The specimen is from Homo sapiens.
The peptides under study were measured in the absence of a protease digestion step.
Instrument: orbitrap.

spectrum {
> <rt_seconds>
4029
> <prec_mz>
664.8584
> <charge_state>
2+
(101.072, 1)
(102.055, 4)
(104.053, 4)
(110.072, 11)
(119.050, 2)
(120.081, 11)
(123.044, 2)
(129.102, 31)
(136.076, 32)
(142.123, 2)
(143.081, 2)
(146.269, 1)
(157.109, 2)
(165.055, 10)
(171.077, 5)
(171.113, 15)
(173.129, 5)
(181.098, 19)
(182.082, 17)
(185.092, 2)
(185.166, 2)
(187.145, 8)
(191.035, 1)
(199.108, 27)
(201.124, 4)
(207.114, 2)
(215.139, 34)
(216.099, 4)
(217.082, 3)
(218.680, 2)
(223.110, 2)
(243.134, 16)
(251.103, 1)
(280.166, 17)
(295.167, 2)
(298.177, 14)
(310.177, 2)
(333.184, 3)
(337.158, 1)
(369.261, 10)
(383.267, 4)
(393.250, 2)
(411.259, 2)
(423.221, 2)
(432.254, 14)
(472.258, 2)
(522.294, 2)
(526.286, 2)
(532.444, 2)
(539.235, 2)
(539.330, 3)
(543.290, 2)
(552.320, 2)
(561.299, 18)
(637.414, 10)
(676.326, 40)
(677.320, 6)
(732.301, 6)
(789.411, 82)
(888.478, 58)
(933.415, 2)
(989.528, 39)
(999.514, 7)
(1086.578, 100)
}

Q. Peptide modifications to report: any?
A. Negative.

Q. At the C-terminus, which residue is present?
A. G, glycine.

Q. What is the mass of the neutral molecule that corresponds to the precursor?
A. By the relation M = (m/z − 1.00728) × 2, M is 1327.702 Da.

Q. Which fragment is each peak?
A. 102.055: imm(E) | 171.113: internal-PT-CO | 173.129: internal-TV-CO | 181.098: internal-PT-H2O | 199.108: internal-PT | 201.124: internal-TV | 215.139: a(2) | 243.134: b(2) | 280.166: internal-PTV-H2O | 298.177: internal-PTV | 333.184: y(3) | 411.259: internal-PTVI | 423.221: b(4)-H2O | 432.254: y(4) | 522.294: b(5)-H2O | 526.286: internal-PTVID | 543.290: y(5)-H2O | 561.299: y(5) | 676.326: y(6) | 789.411: y(7) | 888.478: y(8) | 989.528: y(9) | 1086.578: y(10)

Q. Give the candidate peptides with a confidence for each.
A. LEPTVIDEVRTG (confident, 99%)